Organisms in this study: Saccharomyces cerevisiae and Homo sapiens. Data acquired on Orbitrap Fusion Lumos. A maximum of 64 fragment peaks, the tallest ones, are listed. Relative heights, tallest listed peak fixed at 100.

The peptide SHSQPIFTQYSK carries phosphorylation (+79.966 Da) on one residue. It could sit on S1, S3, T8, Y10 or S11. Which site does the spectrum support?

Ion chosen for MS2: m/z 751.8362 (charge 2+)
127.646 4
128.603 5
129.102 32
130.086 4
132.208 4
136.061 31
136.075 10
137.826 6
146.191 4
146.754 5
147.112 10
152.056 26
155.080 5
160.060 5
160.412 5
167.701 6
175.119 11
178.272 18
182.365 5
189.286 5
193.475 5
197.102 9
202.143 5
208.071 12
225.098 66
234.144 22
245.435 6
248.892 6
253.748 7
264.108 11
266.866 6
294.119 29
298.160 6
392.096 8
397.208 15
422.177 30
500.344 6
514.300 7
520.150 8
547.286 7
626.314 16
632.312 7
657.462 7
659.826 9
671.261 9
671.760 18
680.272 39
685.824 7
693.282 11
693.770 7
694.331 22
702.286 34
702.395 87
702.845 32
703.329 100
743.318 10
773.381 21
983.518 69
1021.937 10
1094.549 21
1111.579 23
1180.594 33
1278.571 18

The modified site is S3, giving SHS(ph)QPIFTQYSK. Evidence: b2 at 225.098 and y10 at 1278.571. Fits S3. Does not fit S1. The ions y6 at 773.381, y8 at 983.518 and y9 at 1111.579 fit S3 and not T8. Judged by y6 at 773.381, y8 at 983.518 and y9 at 1111.579, the fit is to S3 and not to Y10.

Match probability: 99%
Peak annotations:
ion	m/z
y1-H2O	129.102
y1-NH3	130.086
immonium Y	136.075
y1	147.112
a2	197.102
b2	225.098
y2	234.144
b3-H3PO4	294.119
b3	392.096
y3	397.208
b4-H3PO4	422.177
b4	520.150
y9-H2O++	547.286
y5	626.314
b6-H3PO4	632.312
parent-H3PO4++	702.845
parent-NH3++	743.318
y6	773.381
y8	983.518
y9-NH3	1094.549
y9	1111.579
y10-H3PO4	1180.594
y10	1278.571